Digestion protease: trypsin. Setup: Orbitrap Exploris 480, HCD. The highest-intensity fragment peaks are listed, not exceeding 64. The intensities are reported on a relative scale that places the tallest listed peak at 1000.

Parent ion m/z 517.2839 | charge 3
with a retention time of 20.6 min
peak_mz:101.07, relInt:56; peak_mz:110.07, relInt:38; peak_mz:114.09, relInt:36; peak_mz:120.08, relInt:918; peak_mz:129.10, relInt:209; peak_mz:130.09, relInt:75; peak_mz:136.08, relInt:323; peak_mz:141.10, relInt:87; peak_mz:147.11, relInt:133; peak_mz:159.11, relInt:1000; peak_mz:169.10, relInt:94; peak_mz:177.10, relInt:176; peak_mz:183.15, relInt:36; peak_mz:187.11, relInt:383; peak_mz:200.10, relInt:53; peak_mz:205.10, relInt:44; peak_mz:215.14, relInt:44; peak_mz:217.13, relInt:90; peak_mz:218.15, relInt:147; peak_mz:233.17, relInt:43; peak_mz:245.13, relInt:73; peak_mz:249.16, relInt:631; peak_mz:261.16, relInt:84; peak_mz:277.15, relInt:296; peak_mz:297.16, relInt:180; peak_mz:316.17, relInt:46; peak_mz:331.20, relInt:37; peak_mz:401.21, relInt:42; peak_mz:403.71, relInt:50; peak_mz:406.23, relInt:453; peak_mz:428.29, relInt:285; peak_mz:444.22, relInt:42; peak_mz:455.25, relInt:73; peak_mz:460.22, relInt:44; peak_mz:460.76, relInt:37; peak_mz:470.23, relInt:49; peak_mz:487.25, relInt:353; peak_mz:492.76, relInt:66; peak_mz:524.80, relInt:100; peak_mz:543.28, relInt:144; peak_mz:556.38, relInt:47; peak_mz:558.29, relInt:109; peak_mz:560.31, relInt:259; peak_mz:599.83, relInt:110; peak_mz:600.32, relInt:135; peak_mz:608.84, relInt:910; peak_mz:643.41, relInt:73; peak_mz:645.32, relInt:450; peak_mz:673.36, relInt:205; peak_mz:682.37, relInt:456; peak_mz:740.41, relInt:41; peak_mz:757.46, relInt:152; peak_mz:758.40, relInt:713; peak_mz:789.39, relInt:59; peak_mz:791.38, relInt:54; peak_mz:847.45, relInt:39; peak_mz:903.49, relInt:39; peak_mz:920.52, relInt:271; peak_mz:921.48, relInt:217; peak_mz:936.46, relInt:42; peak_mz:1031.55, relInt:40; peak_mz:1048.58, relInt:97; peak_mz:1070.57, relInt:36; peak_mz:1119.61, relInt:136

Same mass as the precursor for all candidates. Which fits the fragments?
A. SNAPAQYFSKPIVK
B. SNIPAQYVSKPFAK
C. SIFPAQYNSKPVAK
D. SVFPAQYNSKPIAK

Answer: D (SVFPAQYNSKPIAK). The matched b and y ions number 1 for A, 2 for B, 3 for C and 15 for D.

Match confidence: 99%
Matched peaks: 159.11 -> a2+ | 120.08 -> imm(F) | 608.84 -> y11++ | 682.37 -> y12++ | 406.23 -> y11+++ | 187.11 -> b2+ | 136.08 -> imm(Y) | 428.29 -> y4+ | 920.52 -> y8+ | 560.31 -> y10++ | 129.10 -> y1-H2O+ | 297.16 -> PAQ internal | 757.46 -> y7+ | 218.15 -> y2+ | 1119.61 -> y10+ | 600.32 -> y11-NH3++ | 147.11 -> y1+ | 599.83 -> y11-H2O++ | 524.80 -> y9++ | 1048.58 -> y9+ | 169.10 -> b2-H2O+ | 217.13 -> FP-CO internal | 130.09 -> y1-NH3+ | 245.13 -> FP internal | 643.41 -> y6+ | 455.25 -> y12+++ | 101.07 -> imm(Q) | 200.10 -> AQ internal | 556.38 -> y5+ | 316.17 -> b3-H2O+ | 460.22 -> PAQY internal | 444.22 -> FPAQ internal | 1031.55 -> y9-NH3+ | 903.49 -> y8-NH3+ | 460.76 -> y8++
Another precursor seems to contribute: LYLSAPENK, 2+, precursor 517.78. Ions: 261.16 -> y2+ | 277.15 -> b2+ | 487.25 -> y4+ | 558.29 -> y5+ | 645.32 -> y6+ | 758.40 -> y7+